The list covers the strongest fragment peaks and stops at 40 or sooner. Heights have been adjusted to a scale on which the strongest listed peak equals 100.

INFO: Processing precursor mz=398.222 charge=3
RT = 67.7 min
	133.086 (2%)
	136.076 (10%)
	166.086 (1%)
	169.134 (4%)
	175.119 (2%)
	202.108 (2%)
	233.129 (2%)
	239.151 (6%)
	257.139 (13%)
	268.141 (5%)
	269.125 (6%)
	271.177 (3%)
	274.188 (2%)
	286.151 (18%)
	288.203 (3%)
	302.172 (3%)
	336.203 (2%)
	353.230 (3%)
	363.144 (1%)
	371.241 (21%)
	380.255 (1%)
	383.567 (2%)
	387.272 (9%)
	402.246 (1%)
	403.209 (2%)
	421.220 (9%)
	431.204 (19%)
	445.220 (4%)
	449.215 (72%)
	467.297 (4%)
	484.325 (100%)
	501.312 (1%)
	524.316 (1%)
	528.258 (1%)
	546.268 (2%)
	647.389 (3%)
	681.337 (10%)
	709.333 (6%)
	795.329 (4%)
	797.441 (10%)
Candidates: {"ERYPYPVRL": 0.99}
Modified residues: none | Molecular formula: C56H85N15O14 | Calculated monoisotopic mass: 1191.6400 Da | Cleavages seen: 6 of 8 | Taxon: Homo sapiens | Order not shown by the fragments: E1-R2, R8-L9
Assigned peaks: y(2) (288.203), y(3) (387.272), y(4) (484.325), y(5) (647.389), b(2) (286.151), b(3) (449.215), b(4) (546.268), b(5) (709.333), y(2)-17 (271.177), y(4)-17 (467.297), b(2)-18 (268.141), b(2)-17 (269.125), b(3)-18 (431.204), b(4)-18 (528.258), a(3) (421.220), a(5) (681.337), PVR internal (353.230), immonium Y (136.076)

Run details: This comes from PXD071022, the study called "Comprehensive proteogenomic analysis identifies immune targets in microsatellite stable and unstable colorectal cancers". Source organism: Homo sapiens. Proteolytic digestion was not part of the sample preparation. Instrument: Orbitrap Ascend.